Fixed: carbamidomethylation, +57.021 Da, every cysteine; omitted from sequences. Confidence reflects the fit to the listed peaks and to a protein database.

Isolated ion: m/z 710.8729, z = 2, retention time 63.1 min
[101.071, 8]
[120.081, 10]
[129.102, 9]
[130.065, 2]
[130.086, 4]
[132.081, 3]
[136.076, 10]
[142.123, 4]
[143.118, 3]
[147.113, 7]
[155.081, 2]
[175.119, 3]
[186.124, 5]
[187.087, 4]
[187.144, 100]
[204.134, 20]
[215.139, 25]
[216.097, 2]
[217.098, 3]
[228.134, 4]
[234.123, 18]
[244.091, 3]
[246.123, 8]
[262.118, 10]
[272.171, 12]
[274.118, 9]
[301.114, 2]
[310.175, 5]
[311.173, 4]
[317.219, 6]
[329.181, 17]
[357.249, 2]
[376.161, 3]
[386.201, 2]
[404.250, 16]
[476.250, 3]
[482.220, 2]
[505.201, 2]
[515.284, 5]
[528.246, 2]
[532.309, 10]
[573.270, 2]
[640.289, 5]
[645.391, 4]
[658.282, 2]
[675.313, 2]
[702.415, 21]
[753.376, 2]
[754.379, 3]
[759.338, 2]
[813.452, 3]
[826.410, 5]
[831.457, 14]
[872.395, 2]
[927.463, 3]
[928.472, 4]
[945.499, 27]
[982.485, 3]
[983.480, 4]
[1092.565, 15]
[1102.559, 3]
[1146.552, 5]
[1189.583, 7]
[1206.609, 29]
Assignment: TINFNEGLQSIGK
Estimated probability: 99%
Molecular formula: C62H101N17O21; Calculated monoisotopic mass: 1419.7358 Da; Precursor error: -3.2 ppm; Share of listed intensity explained: 78%; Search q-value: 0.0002; From protein: Cell surface protein (PBR_2644, D8DX21); Order taken from the database: T1-I2
Fragment assignments:
Q immonium: 101.071
F immonium: 120.081
y1-H2O: 129.102
y1-NH3: 130.086
y1: 147.113
y2-H2O: 186.124
a2: 187.144
y2: 204.134
b2: 215.139
internal-QS: 216.097
internal-IN: 228.134
internal-NF-CO: 234.123
internal-NE: 244.091
internal-NF: 262.118
internal-NEG: 301.114
b3-H2O: 311.173
y3: 317.219
b3: 329.181
internal-NFN: 376.161
internal-GLQS: 386.201
y4: 404.250
b4: 476.250
internal-NFNE: 505.201
y5-NH3: 515.284
y5: 532.309
b5-NH3: 573.270
y6: 645.391
y7: 702.415
y8-H2O: 813.452
y8: 831.457
y9-NH3: 928.472
y9: 945.499
y10: 1092.565
y11-NH3: 1189.583
y11: 1206.609

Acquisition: The specimen is from Segatella baroniae B14. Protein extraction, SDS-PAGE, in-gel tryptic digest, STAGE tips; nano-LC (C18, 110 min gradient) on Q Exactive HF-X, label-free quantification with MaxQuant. Conditions of this sample: strain: B14; material: cells; medium: M2-B. Protein cleavage by trypsin. Fragmentation used: HCD.